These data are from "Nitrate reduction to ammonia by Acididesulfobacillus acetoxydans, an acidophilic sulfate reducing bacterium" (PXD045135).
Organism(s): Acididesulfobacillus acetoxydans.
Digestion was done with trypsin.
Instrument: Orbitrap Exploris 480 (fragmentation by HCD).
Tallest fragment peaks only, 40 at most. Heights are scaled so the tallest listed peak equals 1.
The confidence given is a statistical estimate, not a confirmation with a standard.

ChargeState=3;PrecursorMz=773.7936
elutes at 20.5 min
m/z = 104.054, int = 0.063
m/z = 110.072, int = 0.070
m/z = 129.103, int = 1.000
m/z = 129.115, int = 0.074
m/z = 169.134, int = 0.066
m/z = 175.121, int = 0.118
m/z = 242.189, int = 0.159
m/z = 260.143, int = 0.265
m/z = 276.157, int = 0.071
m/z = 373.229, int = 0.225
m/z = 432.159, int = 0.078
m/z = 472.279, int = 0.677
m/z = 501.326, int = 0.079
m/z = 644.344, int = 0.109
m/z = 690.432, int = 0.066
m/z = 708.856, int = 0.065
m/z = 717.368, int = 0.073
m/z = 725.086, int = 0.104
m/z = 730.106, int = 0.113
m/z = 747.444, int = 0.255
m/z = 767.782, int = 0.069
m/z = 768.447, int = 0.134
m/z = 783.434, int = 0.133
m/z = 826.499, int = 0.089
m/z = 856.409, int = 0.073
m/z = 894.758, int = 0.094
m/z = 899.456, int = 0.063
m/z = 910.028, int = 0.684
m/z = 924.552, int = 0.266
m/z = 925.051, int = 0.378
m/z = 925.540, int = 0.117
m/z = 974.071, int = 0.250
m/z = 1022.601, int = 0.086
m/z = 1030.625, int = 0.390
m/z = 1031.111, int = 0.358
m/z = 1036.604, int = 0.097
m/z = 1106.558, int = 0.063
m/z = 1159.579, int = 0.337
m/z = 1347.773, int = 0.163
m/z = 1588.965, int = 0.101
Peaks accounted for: 276.157 (y2) | 472.279 (y4) | 783.434 (y7) | 747.444 (y13^2+) | 910.028 (y16^2+) | 974.071 (y17^2+) | 1030.625 (y18^2+) | 260.143 (b2) | 373.229 (b3) | 501.326 (b4) | 826.499 (b7) | 924.552 (b16^2+) | 1022.601 (b18^2+) | 129.103 (y1-18) | 767.782 (precursor-18^3+) | 242.189 (int(KI)) | 104.054 (imm M) | 129.115 (imm R) | 925.051 (b16^2+ isotope)
Best candidate: MKIKPLDDRVLVKPVDPVEK - 90%
Formula: C105H183N27O29S; Calculated mass: 2318.3396 Da; Intensity explained: 68%; Protein's organism: Acididesulfobacillus acetoxydans; Measured neutral mass: 2318.359 Da; Residues the ladder does not order: M1-K2, P5-D7, D8-K13, P14-D16, P17-V18, E19-K20